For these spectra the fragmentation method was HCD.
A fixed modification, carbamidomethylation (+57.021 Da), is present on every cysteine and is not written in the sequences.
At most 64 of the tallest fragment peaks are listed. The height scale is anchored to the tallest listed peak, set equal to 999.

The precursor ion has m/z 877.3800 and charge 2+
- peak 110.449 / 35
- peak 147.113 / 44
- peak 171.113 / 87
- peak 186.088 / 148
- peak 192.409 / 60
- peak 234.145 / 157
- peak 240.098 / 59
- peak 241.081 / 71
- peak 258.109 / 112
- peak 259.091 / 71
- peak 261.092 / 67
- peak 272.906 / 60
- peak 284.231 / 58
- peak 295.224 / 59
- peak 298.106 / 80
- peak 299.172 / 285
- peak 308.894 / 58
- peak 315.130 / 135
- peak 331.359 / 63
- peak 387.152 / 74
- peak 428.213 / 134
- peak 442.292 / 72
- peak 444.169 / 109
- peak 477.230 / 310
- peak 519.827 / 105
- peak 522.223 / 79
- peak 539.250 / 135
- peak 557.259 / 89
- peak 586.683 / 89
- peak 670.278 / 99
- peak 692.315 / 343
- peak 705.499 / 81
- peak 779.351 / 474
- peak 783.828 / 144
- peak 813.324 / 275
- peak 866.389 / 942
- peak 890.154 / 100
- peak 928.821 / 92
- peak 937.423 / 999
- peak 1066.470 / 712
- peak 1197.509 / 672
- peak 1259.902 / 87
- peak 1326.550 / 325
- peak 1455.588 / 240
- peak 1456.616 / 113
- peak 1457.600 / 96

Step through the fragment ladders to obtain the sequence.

The precursor sits at m/z 877.3800 with charge 2+, so the neutral mass is 1752.745 Da.

y series, C-terminal residue first, counted from water plus a proton (19.018):
y1 147.113: +128.095 = K
y2 234.145: +87.032 = S
y4 477.230: +243.085 = tentatively D + Q, or E + N, or G + W, order unknown
y6 692.315: +215.085 = tentatively N + T, or Q + S, order unknown
y7 779.351: +87.036 = S
y8 866.389: +87.038 = S
y9 937.423: +71.034 = A
y10 1066.470: +129.047 = E
y11 1197.509: +131.039 = M
y12 1326.550: +129.041 = E
y13 1455.588: +129.038 = E
The last y ion falls 298.16 short of MH+, which corresponds to a gap that this step does not resolve

b series, N-terminal end first, starting from the mass of a proton (1.007):
b2 171.113: +170.106 = tentatively A + V, or G + L/I, order unknown
b3 299.172: +128.059 = Q
b4 428.213: +129.041 = E
b5 557.259: +129.046 = E

Combined: <gap 170.106>QEEMEASS<gap 215.085><gap 243.085>SK. These steps give only the mass of each gap.

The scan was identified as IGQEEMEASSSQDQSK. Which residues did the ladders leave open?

170.106 Da is IG, whose residues add up to 170.106.
215.085 Da is SQ, whose residues add up to 215.091.
243.085 Da is DQ, whose residues add up to 243.086.
Calculated mass 1752.747 Da; observed 1752.745 Da.

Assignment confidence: 0.99
What each peak is:
y9 937.42
y8 866.39
y10 1066.47
y11 1197.51
y7 779.35
y6 692.32
y12 1326.55
y4 477.23
b3 299.17
y13 1455.59
y2 234.15
int GQ 186.09
y14-NH3(2+) 783.83
b5-H2O 539.25
int GQE 315.13
b4 428.21
int QE 258.11
b6-H2O 670.28
b5 557.26
b2 171.11
int QEE 387.15
int EE 259.09
int EE-H2O 241.08
int EM 261.09
int QE-H2O 240.10
y1 147.11